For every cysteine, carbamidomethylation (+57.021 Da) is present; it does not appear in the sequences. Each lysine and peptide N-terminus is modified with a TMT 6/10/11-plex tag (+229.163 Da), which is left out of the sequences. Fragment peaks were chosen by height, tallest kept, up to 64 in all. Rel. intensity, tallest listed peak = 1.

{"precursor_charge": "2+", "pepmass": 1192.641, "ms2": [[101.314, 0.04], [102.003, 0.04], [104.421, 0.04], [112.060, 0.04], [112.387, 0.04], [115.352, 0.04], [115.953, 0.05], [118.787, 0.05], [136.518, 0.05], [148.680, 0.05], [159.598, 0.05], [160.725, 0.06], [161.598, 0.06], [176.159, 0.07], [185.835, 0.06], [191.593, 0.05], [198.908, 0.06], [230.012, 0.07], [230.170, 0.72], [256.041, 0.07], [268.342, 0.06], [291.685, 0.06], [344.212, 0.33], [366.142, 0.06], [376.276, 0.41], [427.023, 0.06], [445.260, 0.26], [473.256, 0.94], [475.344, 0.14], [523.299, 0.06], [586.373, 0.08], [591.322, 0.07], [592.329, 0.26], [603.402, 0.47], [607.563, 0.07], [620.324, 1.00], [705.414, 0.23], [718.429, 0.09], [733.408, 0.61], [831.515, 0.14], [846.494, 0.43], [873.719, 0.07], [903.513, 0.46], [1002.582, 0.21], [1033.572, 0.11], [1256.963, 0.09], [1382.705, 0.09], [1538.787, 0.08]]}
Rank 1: NEFIIGVAYDSDIDQVK 0.99
PTMs: only the fixed ones; Molecular formula: C102[13C]8H172N22[15N]2O34; Bond coverage: 13 of 16
Peaks accounted for:
376.276 y1
475.344 y2
603.402 y3
718.429 y4
831.515 y5
1033.572 y7
1382.705 y10
1538.787 y12
344.212 b1
473.256 b2
620.324 b3
733.408 b4
846.494 b5
903.513 b6
1002.582 b7
586.373 y3-NH3
445.260 a2
592.329 a3
705.414 a4
230.170 whole tag

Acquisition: The protease used was trypsin. Mass spectrometer: Orbitrap Fusion Lumos.